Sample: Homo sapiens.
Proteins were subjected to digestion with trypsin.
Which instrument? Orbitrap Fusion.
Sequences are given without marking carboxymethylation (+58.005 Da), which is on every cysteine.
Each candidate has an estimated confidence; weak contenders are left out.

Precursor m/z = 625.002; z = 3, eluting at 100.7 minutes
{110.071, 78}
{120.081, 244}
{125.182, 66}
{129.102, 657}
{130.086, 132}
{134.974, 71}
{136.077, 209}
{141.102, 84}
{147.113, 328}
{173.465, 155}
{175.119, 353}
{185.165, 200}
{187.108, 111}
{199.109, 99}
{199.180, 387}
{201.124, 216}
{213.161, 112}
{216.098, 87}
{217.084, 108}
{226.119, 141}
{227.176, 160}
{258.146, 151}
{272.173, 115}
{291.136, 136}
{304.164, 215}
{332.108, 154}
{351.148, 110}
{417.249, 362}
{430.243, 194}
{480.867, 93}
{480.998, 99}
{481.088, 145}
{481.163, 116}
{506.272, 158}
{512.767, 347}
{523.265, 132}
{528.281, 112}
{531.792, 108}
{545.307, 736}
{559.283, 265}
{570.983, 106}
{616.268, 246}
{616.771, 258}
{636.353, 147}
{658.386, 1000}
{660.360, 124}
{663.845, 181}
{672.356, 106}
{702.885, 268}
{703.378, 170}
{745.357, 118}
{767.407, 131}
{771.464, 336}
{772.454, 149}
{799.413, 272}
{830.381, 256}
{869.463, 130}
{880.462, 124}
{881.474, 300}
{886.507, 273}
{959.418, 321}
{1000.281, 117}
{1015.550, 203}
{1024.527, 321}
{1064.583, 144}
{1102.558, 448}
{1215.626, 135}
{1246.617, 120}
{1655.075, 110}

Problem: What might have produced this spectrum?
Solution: AEKTEVLSEDLLQIER, 0.99

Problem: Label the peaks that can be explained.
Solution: 175.119: y1+, 304.164: y2+, 332.108: int SED, 417.249: y3+, 528.281: y4-NH3+, 545.307: y4+, 559.283: b5+, 658.386: y5+, 771.464: y6+, 869.463: y7-NH3+, 886.507: y7+, 1015.550: y8+, 1102.558: y9+, 1215.626: b11+
Probably mixed in: ILPQYIFNSR, charge 2, m/z 625.85; its peaks: 227.176: b2+, 523.265: y4+, 636.353: y5+, 799.413: y6+, 1024.527: y8+